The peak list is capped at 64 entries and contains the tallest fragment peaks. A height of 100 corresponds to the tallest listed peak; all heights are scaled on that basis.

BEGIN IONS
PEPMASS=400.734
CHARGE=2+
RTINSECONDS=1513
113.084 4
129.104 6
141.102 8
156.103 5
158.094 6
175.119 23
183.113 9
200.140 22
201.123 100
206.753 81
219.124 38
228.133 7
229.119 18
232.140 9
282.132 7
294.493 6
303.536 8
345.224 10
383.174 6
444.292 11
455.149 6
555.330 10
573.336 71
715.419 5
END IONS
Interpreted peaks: 175.119 is y1 +R, 232.140 is y2 +G, 345.224 is y3 +I, 444.292 is y4 +V, 573.336 is y5 +E, 228.133 is b2 +NI, 158.094 is y1-NH3, 555.330 is y5-H2O, 200.140 is a2
Peptide call: NIEVIGR - 99%
Modified residues: none | Molecular formula: C34H61N11O11 | Explained intensity: 36% | Cleavages seen: 5 of 6 | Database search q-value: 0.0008 | Source protein: HTH-type sugar sensing transcriptional regulator TrmBL1 (trmBL1, Q8U4G4) | Location: 279-285

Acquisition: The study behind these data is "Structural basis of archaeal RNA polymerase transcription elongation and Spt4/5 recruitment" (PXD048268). Biological source: Pyrococcus furiosus. Sample conditions: strain: HisOnly; material: His-tag affinity eluate from cell lysate; genotype: plasmid expressing 6xHis-tag only; treatment: pulldown bait: His-tag only (control); time: 12 hours growth; medium: half-strength SME with yeast extract, peptone, pyruvate; setting: 95 °C, anaerobic. Proteins were cut into peptides with trypsin. MS/MS acquired on Q Exactive HF.